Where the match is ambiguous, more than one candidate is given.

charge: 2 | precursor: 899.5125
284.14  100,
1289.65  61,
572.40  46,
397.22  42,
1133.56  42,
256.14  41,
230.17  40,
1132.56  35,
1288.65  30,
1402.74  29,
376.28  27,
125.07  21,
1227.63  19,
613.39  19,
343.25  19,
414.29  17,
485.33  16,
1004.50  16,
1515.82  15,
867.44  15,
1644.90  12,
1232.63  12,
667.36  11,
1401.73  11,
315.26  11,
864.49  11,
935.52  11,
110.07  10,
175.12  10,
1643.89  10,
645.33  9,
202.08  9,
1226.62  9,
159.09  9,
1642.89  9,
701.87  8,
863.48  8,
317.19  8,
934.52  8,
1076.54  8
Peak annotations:
y(1) +K[TMT6plex]	376.28
y(3) +PV	572.40
b(1) +[TMT6plex]-L	343.25
b(2) +A	414.29
b(3) +A	485.33
b(4) +Q	613.39
b(6) +YS	863.48
b(7) +A	934.52
b(9) +YE	1226.62
a(1)	315.26
intact tag	230.17
Sequence: [TMT6plex]-LAAQYSAYEPVK[TMT6plex] - confident
Elemental formula: C78[13C]8H134N16[15N]2O23
Monoisotopic mass: 1797.0078 Da
Precursor error: +1.5 ppm
Explained intensity: 26%
Specificity: one end was not made by the enzyme
Order taken from the database: Y5-S6, Y8-E9, P10-V11

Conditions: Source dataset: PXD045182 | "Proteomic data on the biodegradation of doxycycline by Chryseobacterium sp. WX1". The material is from Chryseobacterium sp. P567. Digestion protease: trypsin. Which instrument and fragmentation? Orbitrap Exploris 480 and HCD.